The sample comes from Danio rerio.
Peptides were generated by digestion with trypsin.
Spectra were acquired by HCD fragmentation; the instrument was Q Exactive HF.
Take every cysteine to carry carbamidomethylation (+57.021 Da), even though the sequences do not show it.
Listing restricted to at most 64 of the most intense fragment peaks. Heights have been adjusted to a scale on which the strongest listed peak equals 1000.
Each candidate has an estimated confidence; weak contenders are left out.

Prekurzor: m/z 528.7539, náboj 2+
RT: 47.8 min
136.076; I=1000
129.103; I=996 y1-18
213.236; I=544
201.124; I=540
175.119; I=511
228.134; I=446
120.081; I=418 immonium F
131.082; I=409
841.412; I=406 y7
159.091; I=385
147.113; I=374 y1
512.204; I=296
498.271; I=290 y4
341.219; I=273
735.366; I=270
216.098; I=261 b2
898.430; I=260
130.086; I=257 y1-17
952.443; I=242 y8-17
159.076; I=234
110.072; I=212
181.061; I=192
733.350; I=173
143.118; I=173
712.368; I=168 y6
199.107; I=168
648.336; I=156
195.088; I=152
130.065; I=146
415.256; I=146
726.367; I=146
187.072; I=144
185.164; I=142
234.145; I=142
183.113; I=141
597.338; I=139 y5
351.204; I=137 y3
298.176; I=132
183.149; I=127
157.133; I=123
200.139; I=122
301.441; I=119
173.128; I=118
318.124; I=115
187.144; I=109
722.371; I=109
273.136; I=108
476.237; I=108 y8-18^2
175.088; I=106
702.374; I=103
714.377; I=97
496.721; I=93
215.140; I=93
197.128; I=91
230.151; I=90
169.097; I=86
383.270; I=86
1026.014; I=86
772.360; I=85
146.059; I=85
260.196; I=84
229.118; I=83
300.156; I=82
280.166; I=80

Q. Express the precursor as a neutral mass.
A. 1055.493 Da, i.e. (m/z − 1.00728) × 2.

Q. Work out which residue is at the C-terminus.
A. Lysine, i.e. K.

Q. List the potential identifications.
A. SQEDVFGFK, probability 99%

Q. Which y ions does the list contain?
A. y1, y3, y4, y5, y6 and y7.

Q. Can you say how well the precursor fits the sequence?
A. The m/z calculates to 528.7535, so the error is +0.8 ppm.

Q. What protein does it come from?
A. Lysosomal Pro-X carboxypeptidase (prcp, A0A8M3ASI7), residues 266 to 274.

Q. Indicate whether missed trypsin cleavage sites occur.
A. No.